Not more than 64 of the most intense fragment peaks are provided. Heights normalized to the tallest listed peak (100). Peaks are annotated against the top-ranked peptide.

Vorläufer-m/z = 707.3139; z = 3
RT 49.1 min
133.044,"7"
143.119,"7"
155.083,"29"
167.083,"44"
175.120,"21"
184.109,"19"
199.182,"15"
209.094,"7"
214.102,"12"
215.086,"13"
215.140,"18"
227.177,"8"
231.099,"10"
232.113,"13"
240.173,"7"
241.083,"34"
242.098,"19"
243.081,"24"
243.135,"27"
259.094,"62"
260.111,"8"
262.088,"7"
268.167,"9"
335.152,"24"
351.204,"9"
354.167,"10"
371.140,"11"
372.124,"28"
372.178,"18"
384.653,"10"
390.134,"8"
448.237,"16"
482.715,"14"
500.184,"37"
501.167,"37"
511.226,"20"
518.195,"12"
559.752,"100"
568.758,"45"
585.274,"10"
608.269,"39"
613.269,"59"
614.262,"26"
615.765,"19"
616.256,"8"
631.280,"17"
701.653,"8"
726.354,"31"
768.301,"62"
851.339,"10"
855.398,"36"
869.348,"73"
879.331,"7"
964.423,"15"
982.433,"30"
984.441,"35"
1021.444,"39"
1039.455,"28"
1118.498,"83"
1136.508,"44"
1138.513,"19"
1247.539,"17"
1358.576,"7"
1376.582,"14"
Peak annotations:
  559.75 y9-H2O(2+)
  1118.50 y9-H2O
  869.35 y6
  768.30 y5
  259.09 internal EE
  613.27 b5-H2O
  568.76 y9(2+)
  1136.51 y9
  1021.44 y8-H2O
  608.27 y4
  501.17 b4-NH3
  500.18 b4-H2O
  855.40 b7-H2O
  984.44 b8
  241.08 internal EE(-h2o)
  726.35 b6-H2O
  982.43 y7
  155.08 internal PG
  1039.46 y8
  372.12 b3-NH3
  243.14 internal EL
  243.08 b2-NH3
  335.15 y2
  175.12 y1
  511.23 y8-H2O(2+)
  1138.51 b10
  615.77 y10-NH3(2+)
  242.10 b2-H2O
  372.18 internal EEL
  215.14 internal LT
  631.28 b5
  1247.54 y10
  448.24 y3
  199.18 internal LI-CO
  964.42 y7-H2O
  482.72 y7-H2O(2+)
  1376.58 y11
  232.11 a2
  518.20 b4
  371.14 b3-H2O
  384.65 y5(2+)
  354.17 internal IEE(-h2o)
  851.34 y6-H2O
  231.10 internal EE-CO
  268.17 internal PGL
  390.13 internal MEE
  260.11 b2
  227.18 internal LI
  133.04 Imm-C(cam)
  1358.58 y11-H2O
  209.09 internal E(-h2o)P
  262.09 internal TC(cam)
Rank 1: QMEELIEE(-h2o)PGLTC(cam)C(cam)IC(cam)R (low, 55%) / QMEELIE(-h2o)EPGLTC(cam)C(cam)IC(cam)R (very low, 20%) / QMEELIEEPGLT(-h2o)C(cam)C(cam)IC(cam)R (very low, 5%)

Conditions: The proteins underwent trypsin digestion. Instrument used: Orbitrap Exploris 480. Fragmentation used: HCD.